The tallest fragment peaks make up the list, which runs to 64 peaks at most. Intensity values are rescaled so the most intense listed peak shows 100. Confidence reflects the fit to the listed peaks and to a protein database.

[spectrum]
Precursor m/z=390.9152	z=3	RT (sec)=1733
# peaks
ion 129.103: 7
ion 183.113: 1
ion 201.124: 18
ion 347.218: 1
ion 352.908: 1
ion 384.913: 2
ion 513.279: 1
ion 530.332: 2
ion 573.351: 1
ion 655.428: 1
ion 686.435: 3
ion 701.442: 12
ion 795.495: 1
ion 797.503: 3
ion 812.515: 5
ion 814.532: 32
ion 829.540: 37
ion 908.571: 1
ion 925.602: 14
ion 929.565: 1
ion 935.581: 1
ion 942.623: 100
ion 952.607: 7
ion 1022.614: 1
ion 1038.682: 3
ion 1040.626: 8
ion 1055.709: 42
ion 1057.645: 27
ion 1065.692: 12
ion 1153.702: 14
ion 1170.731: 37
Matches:
1. DLKKRLERI: very high
Precursor mass error: -0.6 ppm
Share of listed intensity explained: 64%
Protein match: Cytoskeleton-associated protein 5 (CKAP5, Q14008)
Measured neutral mass: 1169.724 Da
What each peak is: 530.33 y4, 686.44 y5, 814.53 y6, 942.62 y7, 1055.71 y8, 797.50 y6-NH3, 925.60 y7-NH3, 1038.68 y8-NH3, 1022.61 b8-NH3, 201.12 a2, 384.91 precursor-H2O^3+, 1170.73 precursor

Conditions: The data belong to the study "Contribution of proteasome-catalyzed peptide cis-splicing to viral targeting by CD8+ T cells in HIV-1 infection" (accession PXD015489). Source species: Homo sapiens. Sample conditions: strain: C8166; material: T cell line cells; treatment: uninfected; extract: HLA class I-bound peptides (W6/32 immunoprecipitation). Enzyme: none (no digestion step). For these measurements the instrument was Orbitrap Fusion Lumos.